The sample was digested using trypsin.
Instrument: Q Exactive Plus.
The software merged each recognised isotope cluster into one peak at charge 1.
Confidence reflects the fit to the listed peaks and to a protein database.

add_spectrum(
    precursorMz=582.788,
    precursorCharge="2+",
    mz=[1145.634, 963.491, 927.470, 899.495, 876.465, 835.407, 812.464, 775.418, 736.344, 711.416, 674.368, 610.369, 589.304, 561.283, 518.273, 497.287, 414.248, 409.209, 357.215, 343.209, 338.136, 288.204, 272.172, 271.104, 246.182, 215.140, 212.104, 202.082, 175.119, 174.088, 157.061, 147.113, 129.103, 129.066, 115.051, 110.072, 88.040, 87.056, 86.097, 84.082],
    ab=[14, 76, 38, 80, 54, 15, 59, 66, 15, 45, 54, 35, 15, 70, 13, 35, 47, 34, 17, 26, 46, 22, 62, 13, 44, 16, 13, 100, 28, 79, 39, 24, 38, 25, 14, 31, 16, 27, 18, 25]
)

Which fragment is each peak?
86.10	imm L/I
87.06	a1
174.09	a2
175.12	y1
202.08	b2
215.14	int TL
271.10	b3-H2O
272.17	y2
343.21	y3
414.25	y4
497.29	y5-CH4SO
561.28	y5
610.37	y6-CH4SO
674.37	y6
711.42	y7-CH4SO
775.42	y7
812.46	y8-CH4SO
876.47	y8
899.50	y9-CH4SO
963.49	y9

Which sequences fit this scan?
NSSTTLM(+15.99)AAPR (prob. 99%)

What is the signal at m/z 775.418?
What appears at m/z 775.418 is y7, namely the last 7 residues (TLMAAPR), charge 1+.